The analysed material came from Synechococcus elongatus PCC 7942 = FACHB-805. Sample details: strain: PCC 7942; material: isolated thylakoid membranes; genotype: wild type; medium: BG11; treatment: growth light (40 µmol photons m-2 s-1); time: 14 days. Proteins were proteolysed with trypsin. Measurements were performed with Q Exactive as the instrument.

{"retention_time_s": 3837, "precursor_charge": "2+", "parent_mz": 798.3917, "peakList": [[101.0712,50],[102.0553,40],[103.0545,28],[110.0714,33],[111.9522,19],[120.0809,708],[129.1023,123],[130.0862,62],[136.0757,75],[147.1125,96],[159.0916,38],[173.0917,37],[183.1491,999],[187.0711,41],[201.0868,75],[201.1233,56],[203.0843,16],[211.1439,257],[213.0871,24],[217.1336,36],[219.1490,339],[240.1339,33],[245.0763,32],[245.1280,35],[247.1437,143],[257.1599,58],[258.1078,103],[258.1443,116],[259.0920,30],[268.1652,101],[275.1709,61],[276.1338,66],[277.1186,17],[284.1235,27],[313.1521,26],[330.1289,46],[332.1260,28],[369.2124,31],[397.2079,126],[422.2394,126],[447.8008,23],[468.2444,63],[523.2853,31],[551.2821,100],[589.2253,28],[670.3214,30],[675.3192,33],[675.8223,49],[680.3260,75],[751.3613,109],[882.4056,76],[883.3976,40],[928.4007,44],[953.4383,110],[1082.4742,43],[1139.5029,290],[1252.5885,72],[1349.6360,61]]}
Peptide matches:
- VFPIGEAMAEEFQK (near certain)
PTMs: none | Matched intensity: 89% | Backbone bonds with an ion: 12 of 13 | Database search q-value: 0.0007 | Source protein: Phosphate-binding protein (Synpcc7942_2444, Q31KE5) | Taxon: Synechococcus elongatus | Precursor neutral mass: 1594.769 Da
Interpreted peaks: 101.0712 is Q immonium, 102.0553 is E immonium, 120.0809 is F immonium, 129.1023 is y1-18, 130.0862 is y1-17, 147.1125 is y1, 173.0917 is int. EA-28, 183.1491 is int. PI-28, 187.0711 is int. GE, 201.0868 is int. EA, 203.0843 is int. AM, 211.1439 is int. PI, 217.1336 is int. FP-28, 219.1490 is a2, 245.1280 is int. FP, 247.1437 is b2, 257.1599 is y2-18, 258.1078 is int. GEA, 258.1443 is y2-17, 259.0920 is int. EE, 268.1652 is int. PIG, 275.1709 is y2, 276.1338 is int. FQ, 277.1186 is int. EF, 330.1289 is int. AEE, 332.1260 is int. EAM, 397.2079 is int. PIGE, 422.2394 is y3, 468.2444 is int. PIGEA, 551.2821 is y4, 675.3192 is y12(2+), 675.8223 is y12(2+) isotope, 680.3260 is y5, 751.3613 is y6, 882.4056 is y7, 953.4383 is y8, 1082.4742 is y9, 1139.5029 is y10, 1252.5885 is y11, 1349.6360 is y12